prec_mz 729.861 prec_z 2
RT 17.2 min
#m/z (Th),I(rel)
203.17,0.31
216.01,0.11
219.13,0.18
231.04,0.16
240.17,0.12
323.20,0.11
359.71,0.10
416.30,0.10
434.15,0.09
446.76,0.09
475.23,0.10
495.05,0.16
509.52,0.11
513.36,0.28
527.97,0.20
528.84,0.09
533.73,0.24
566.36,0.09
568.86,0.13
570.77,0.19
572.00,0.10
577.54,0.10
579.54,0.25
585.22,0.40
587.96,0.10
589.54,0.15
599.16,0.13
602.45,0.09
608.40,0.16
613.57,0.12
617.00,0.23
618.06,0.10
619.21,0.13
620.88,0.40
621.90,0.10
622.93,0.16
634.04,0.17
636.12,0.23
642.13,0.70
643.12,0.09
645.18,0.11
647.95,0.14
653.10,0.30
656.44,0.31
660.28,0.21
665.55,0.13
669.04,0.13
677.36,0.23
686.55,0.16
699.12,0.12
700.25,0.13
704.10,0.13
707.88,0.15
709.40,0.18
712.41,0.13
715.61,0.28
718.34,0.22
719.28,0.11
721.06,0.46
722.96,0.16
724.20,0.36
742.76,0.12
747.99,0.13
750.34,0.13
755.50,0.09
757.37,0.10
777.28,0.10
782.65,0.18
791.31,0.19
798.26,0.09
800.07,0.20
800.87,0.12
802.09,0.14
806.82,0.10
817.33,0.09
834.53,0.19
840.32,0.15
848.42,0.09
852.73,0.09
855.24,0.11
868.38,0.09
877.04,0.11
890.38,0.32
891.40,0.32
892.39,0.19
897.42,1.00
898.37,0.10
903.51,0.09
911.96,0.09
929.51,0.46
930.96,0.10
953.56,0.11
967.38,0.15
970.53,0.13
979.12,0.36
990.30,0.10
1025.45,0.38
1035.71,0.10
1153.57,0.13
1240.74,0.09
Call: FASQKGMTGFGTAR
Chance of being right: 0.99
Modifications: none | Calculated mass: 1457.7085 Da | Share of listed intensity explained: 26% | Backbone bonds with an ion: 8 of 13 | From protein: Protein unc-87 (unc-87, P37806) | Protein's organism: Caenorhabditis elegans | Neutral mass: 1457.707 Da | Order not fixed by the main ion series: G9-R14
Peak annotations: 219.13 is b2; 416.30 is b4-18; 434.15 is b4; 513.36 is y10^2; 608.40 is y6; 619.21 is b6; 620.88 is y12^2; 656.44 is y13^2; 709.40 is y7; 721.06 is p-18^2; 750.34 is b7; 840.32 is y8; 890.38 is b9-18; 897.42 is y9; 898.37 is y9 isotope; 1025.45 is y10; 1153.57 is y11; 1240.74 is y12

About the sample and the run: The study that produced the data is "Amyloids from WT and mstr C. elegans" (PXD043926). Sample from Caenorhabditis elegans. The sample: strain: N2; genotype: wild type; material: whole worms; time: young adult; extract: amyloid enrichment (water-recovered, NaCl-precipitated insoluble fraction). Enzyme: trypsin. Setup: Orbitrap Fusion Lumos, HCD. MS2 resolution: low (0.5 m/z tolerance).